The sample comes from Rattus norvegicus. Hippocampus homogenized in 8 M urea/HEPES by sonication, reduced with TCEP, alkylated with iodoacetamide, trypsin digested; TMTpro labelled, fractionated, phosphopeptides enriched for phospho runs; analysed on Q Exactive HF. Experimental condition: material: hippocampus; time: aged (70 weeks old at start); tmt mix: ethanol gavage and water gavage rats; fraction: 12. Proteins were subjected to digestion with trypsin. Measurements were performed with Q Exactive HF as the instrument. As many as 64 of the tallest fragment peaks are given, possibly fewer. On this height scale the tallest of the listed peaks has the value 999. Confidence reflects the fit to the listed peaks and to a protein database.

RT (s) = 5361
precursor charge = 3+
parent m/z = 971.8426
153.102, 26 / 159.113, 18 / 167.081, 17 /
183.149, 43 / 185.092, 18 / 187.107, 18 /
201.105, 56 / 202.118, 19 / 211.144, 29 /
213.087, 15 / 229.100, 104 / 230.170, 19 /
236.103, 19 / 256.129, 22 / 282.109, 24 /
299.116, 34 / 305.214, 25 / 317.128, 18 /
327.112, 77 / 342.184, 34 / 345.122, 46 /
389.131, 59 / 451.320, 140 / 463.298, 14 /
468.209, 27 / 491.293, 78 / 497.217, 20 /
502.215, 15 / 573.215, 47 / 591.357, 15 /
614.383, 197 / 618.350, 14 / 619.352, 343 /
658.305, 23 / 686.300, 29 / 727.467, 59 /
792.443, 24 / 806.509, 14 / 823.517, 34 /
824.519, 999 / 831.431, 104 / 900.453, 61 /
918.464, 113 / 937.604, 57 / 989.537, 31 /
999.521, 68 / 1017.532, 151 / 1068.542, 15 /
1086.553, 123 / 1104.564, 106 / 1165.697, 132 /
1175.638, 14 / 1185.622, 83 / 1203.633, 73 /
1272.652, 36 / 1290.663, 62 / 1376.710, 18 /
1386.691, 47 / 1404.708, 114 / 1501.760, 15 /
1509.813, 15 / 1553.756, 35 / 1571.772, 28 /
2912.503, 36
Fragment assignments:
ion	m/z
internal SV-28	159.113
internal PS-18	167.081
internal IP-28	183.149
internal PS	185.092
internal SV	187.107
internal PM-28	201.105
internal IP	211.144
internal PD	213.087
internal PM	229.100
tag ion	305.214
internal PSC[+57.0215]-18	327.112
internal PMI	342.184
internal PSC[+57.0215]	345.122
internal C[+57.0215]PM	389.131
y1	451.320
a1	463.298
b1	491.293
internal C[+57.0215]PMI	502.215
internal PSC[+57.0215]PM	573.215
a2	591.357
y2	614.383
b2	619.352
internal PSC[+57.0215]PMI	686.300
y3	727.467
y4-18	806.509
y4	824.519
b4	831.431
b5-18	900.453
b5	918.464
y5	937.604
a6	989.537
b6-18	999.521
b6	1017.532
b7-18	1086.553
b7	1104.564
y7	1165.697
a8	1175.638
b8-18	1185.622
b8	1203.633
b9-18	1272.652
b9	1290.663
a10	1376.710
b10-18	1386.691
b10	1404.708
b11	1501.760
y10	1509.813
b12-17	1571.772
Candidate peptides:
- [+304.2071]-WQPDSVSVSNPSC[+57.0215]PMIPLYK[+304.2071] (0.99)
PTMs: a TMTpro tag on the N-terminus, carbamidomethylation on C13 and a TMTpro tag on K20
Precursor mass error: -0.1 ppm
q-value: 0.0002
Taxon: Rattus norvegicus